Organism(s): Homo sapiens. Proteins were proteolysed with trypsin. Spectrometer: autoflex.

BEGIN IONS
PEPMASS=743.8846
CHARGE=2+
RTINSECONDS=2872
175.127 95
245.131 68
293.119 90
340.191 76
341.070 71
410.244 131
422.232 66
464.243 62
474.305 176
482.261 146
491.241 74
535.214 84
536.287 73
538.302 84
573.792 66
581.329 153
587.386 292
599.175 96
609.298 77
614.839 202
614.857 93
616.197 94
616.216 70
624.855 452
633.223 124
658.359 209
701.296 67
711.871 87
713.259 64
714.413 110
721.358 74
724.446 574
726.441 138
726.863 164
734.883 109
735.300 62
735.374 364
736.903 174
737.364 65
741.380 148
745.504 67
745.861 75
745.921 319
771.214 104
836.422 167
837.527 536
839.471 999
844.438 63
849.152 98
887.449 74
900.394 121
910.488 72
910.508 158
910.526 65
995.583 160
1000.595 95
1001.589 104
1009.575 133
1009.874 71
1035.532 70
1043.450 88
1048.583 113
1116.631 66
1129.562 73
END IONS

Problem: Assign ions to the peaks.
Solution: 474.305 -> y4; 587.386 -> y5 +L; 724.446 -> y6 +H; 837.527 -> y7 +L; 1000.595 -> y8 +Y; 614.839 -> y10++ +NN; 658.359 -> y11++ +S; 900.394 -> b8; 633.223 -> b6-NH3; 734.883 -> p-H2O++; 735.374 -> p-NH3++; 1001.589 -> y8 M+1

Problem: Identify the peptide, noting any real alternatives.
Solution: GNSNNYLHLSVLR
How sure: 99%
Other contenders: n/a

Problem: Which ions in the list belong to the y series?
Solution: y4, y5, y6, y7, y8, y10 and y11.

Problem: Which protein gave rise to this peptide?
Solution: Complement C3 (C3, P01024), residues 450 to 462.

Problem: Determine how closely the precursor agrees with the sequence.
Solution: Compared with the calculated m/z (743.8917), the error amounts to -9.5 ppm.

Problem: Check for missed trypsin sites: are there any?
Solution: Count: 0.